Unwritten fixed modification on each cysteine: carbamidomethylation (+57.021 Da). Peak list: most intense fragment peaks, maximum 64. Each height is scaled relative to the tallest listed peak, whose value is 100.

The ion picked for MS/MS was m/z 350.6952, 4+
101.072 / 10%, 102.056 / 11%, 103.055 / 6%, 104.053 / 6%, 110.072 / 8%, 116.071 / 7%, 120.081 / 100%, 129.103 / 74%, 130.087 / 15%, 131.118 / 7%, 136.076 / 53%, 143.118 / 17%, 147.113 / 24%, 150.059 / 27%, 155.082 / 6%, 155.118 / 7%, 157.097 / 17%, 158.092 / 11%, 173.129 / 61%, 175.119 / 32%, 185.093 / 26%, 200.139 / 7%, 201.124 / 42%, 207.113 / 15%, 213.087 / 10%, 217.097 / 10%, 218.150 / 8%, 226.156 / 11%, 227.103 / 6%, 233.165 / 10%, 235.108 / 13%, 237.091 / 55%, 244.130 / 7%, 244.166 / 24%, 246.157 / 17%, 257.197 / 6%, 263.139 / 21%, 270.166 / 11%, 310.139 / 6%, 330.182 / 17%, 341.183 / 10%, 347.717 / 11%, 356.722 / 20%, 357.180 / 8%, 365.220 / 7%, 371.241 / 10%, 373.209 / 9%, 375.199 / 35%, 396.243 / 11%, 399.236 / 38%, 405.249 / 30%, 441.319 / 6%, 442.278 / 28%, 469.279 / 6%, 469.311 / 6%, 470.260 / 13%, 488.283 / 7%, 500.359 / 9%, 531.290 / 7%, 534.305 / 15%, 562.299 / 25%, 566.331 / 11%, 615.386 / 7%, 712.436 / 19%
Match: FSLQDPPN(+0.98)KKPK - secure, 99%
Modified residues: deamidation on N8
Formula: C64H102N16O19
Mass error: +0.7 ppm
Intensity explained: 38%
Neutral mass: 1398.752 Da
Matched peaks: 147.113 = y1 +K | 244.166 = y2 +P | 500.359 = y4 +KK | 615.386 = y5 +N(+0.98) | 712.436 = y6 +P | 356.722 = y6++ | 405.249 = y7++ +P | 235.108 = b2 +FS | 129.103 = y1-H2O | 130.087 = y1-NH3 | 226.156 = y2-H2O | 217.097 = b2-H2O | 330.182 = b3-H2O | 207.113 = a2 | 310.139 = internal DPP | 341.183 = internal PN(+0.98)K | 357.180 = internal LQD | 469.279 = internal PN(+0.98)KK | 566.331 = internal PPN(+0.98)KK | 101.072 = Q immonium | 120.081 = F immonium

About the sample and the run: The sample material stems from Homo sapiens. The sample: material: liver tissue; method: LC-MS/MS, Q Exactive HF. Proteins were cut into peptides with trypsin. Fragmentation = HCD.